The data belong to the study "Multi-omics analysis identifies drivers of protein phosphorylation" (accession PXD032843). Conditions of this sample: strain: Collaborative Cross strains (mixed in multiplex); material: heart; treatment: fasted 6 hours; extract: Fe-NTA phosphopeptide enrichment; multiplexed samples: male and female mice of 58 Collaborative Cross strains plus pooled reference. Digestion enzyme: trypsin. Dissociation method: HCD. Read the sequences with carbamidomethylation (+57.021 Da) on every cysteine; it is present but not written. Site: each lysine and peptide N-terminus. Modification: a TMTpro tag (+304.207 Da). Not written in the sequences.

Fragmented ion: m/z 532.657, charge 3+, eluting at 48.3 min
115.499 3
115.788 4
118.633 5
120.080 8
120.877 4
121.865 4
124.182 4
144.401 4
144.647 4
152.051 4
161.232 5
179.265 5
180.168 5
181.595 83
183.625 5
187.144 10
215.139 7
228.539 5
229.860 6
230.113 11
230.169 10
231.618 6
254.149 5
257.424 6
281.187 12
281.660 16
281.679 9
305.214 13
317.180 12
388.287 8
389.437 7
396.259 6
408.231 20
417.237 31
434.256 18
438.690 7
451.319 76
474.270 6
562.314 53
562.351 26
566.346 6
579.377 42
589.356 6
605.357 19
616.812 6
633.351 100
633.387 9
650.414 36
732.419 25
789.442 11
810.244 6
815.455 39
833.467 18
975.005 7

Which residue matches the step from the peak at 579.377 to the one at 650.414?
The distance between the peaks is 71.037, which fits the residue mass of alanine (A), 71.037.

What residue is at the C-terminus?
Lysine (K).

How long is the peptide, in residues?
9 residues.

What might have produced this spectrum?
EQAVTLAQK
Confidence in the match: 99%

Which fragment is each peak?
m/z 187.144: int. TL-CO
m/z 215.139: int. TL
m/z 281.679: y2-NH3++
m/z 305.214: tag ion
m/z 434.256: b1
m/z 451.319: y1
m/z 562.314: b2
m/z 562.351: y2-NH3
m/z 579.377: y2
m/z 605.357: a3
m/z 633.351: b3
m/z 633.387: y3-NH3
m/z 650.414: y3
m/z 732.419: b4
m/z 815.455: b5-H2O
m/z 833.467: b5

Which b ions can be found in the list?
b1, b2, b3, b4 and b5.

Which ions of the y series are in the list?
y1, y2 and y3.

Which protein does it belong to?
Succinate--CoA ligase [ADP-forming] subunit beta, mitochondrial (Sucla2, Q9Z2I9), residues 217 to 225.

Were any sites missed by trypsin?
There are none.